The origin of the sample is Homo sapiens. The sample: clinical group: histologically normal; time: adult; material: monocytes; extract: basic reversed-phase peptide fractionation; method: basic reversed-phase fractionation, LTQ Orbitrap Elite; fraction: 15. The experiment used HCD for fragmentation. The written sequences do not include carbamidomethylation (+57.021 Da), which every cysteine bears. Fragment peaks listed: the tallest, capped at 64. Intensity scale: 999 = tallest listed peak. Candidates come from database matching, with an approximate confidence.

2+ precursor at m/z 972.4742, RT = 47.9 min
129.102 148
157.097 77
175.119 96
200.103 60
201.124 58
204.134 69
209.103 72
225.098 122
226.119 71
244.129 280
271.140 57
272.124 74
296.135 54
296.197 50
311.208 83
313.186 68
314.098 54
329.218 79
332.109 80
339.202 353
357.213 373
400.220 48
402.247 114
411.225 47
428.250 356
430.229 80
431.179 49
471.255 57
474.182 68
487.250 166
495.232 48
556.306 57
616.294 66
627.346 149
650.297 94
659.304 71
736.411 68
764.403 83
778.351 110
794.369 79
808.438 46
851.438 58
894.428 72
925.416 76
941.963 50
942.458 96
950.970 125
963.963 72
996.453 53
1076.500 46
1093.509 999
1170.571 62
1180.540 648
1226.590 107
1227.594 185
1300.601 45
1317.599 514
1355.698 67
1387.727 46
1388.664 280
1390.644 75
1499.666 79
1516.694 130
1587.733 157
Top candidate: [+43.0058]-LSIAQAHSPAFSCEQVR [0.99]
Mods: carbamylation on the N-terminus
Elemental formula: C82H130N26O27S
Calculated monoisotopic mass: 1942.9319 Da
From protein: Monocyte differentiation antigen CD14 (CD14, P08571)
Organism: Homo sapiens
Marked peaks:
mz,ion
1093.509,y9+
1180.540,y10+
1317.599,y11+
357.213,b3+
428.250,b4+
339.202,b3-H2O+
244.129,b2+
1587.733,y14+
627.346,b6+
129.102,a1+
1516.694,y13+
225.098,internal HS
402.247,y3+
778.351,y6+
175.119,y1+
650.297,y11-H2O++
764.403,b7+
794.369,y14++
329.218,a3+
1499.666,y13-NH3+
157.097,b1+
925.416,y7+
894.428,y16++
963.963,parent-NH3++
209.103,internal AH
659.304,y11++
226.119,b2-H2O+
313.186,internal IAQ
736.411,a7+
200.103,internal AQ
851.438,b8+
201.124,internal SI
271.140,internal AQA
556.306,b5+
296.135,internal AHS
996.453,y8+
400.220,internal SIAQ